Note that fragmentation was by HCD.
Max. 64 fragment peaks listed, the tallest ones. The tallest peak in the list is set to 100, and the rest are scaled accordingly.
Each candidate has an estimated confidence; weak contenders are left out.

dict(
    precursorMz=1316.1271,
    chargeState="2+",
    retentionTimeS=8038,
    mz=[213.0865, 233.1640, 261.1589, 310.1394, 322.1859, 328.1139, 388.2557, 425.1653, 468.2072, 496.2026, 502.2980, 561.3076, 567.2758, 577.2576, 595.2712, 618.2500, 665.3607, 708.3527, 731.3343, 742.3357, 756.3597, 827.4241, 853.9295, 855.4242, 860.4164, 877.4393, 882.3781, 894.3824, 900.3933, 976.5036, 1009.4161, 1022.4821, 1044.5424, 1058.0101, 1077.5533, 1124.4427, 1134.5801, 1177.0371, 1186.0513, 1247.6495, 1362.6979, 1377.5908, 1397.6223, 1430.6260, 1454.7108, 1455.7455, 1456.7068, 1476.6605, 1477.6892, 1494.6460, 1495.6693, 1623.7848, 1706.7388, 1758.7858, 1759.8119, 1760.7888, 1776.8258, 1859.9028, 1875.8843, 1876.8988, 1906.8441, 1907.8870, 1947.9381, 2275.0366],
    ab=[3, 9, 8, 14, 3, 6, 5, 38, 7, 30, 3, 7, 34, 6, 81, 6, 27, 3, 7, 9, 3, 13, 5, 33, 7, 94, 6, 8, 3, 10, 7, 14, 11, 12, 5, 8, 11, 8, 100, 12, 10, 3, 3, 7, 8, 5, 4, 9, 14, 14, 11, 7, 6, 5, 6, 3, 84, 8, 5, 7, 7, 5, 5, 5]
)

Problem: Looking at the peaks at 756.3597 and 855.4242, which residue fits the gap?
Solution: Subtraction gives 99.0645, which matches the residue mass of valine (V) (99.0684).

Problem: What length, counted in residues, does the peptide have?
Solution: It has 24 residues.

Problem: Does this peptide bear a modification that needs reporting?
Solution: Negative.

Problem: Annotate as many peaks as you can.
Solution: 388.2557: y3, 502.2980: y4, 665.3607: y5, 877.4393: y7, 976.5036: y8, 1077.5533: y9, 1134.5801: y10, 1247.6495: y11, 1362.6979: y12, 1776.8258: y16, 1875.8843: y17, 1186.0513: y22(2+), 261.1589: b2, 756.3597: b7, 855.4242: b8, 860.4164: y7-NH3, 1759.8119: y16-NH3, 1022.4821: y19-H2O(2+), 1177.0371: y22-H2O(2+), 233.1640: a2, 827.4241: a8, 213.0865: internal PD, 310.1394: internal PPD, 328.1139: internal PDD, 425.1653: internal PPDD, 496.2026: internal PPDDA, 595.2712: internal PPDDAV, 618.2500: internal PDYNQ, 731.3343: internal PDYNQL, 1876.8988: y17 iso1

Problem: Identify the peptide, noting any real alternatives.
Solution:
* FLPPDDAVPSDDDLGTVPDYNQLK, almost certain, 99%